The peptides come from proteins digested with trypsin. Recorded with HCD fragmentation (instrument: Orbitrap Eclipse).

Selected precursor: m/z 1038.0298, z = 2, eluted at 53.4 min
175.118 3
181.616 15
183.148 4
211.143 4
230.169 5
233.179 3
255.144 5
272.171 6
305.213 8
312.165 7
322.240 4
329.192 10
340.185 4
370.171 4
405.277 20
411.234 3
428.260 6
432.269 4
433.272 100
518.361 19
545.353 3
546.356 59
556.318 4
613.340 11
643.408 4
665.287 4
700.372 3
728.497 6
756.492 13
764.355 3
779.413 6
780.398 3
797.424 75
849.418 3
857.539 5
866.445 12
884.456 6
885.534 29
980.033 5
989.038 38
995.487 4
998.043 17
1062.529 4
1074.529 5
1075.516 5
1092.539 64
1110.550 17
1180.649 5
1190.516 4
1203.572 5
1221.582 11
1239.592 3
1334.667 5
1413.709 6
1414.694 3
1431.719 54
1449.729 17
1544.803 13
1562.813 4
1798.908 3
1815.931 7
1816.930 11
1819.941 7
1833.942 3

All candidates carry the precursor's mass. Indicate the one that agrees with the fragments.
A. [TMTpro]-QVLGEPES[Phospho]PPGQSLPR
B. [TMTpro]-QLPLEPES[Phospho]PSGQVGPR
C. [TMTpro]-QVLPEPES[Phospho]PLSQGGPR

[TMTpro]-QLPLEPES[Phospho]PSGQVGPR, labeled B. Ion matches (b and y): 3 for A, 14 for B and 4 for C.

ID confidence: 0.99
Assigned peaks: {"y1": 175.118, "internal LP-CO": 183.148, "internal LP": 211.143, "y2-NH3": 255.144, "y2": 272.171, "cleaved tag": 305.213, "y3-NH3": 312.165, "y3": 329.192, "internal PLE": 340.185, "internal PSGQ": 370.171, "a1": 405.277, "y4-NH3": 411.234, "y4": 428.260, "b1": 433.272, "a2": 518.361, "b2": 546.356, "y5": 556.318, "y6": 613.340, "b3": 643.408, "y7": 700.372, "a4": 728.497, "b4": 756.492, "y8-H2O": 779.413, "y8-NH3": 780.398, "y8": 797.424, "a5": 857.539, "y9-H3PO4": 866.445, "b5": 885.534, "p-H3PO4²⁺": 989.038, "y10-H3PO4": 995.487, "y11-H3PO4": 1092.539, "b8-H3PO4": 1180.649, "y11": 1190.516, "y12-H3PO4": 1221.582, "y13-H3PO4": 1334.667, "y14-H3PO4": 1431.719, "y15-H3PO4": 1544.803}